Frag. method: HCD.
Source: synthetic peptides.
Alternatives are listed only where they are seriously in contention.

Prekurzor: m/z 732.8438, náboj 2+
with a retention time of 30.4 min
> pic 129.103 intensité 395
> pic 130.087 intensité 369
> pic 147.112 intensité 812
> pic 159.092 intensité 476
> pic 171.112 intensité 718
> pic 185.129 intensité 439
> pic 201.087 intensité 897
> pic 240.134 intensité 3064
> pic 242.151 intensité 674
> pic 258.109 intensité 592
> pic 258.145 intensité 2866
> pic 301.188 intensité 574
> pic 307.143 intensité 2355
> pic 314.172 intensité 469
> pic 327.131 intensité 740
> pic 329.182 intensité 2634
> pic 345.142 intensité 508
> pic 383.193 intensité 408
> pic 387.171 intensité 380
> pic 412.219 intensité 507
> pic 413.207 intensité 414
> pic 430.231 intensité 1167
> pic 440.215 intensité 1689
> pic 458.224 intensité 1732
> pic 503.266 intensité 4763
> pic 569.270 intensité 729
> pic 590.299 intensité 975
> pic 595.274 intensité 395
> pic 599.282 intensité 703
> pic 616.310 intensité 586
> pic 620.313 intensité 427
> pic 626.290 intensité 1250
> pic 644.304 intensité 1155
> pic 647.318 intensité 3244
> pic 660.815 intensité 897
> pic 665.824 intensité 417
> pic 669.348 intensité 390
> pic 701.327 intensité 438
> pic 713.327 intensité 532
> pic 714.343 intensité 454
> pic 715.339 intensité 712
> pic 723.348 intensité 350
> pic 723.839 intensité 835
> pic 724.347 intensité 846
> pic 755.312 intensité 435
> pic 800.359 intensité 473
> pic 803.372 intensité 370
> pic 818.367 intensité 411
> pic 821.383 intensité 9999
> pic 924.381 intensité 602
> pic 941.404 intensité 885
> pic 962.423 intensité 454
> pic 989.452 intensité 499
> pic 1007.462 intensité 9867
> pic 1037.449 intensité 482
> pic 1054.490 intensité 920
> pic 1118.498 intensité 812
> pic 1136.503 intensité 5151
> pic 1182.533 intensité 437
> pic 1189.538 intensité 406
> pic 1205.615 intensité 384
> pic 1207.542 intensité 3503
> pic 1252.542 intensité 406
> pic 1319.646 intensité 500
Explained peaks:
147.112  y1
307.143  y2
503.266  y4
590.299  y5
647.318  y6
821.383  y8
1007.462  y9
1136.503  y10
1207.542  y11
660.815  y12(2+)
258.145  b3
329.182  b4
458.224  b5
644.304  b6
818.367  b8
962.423  b10
129.103  y1-18
130.087  y1-17
803.372  y8-18
989.452  y9-18
1118.498  y10-18
1189.538  y11-18
595.274  y11-18(2+)
240.134  b3-18
440.215  b5-18
626.290  b6-18
713.327  b7-18
800.359  b8-18
301.188  a4
430.231  a5
616.310  a6
723.839  parent-18(2+)
185.129  IA internal
201.087  AE internal
314.172  IAE internal
159.092  imm(W)
724.347  parent-18(2+) isotope
Best candidate: GSIAEWSSGSPVC(cam)K (firm)
Chemical formula: C62H97N17O22S
Calculated monoisotopic mass: 1463.6715 Da
Precursor mass error: +1.1 ppm
Share of listed intensity explained: 82%
Order taken from the database: G1-S2, P11-V12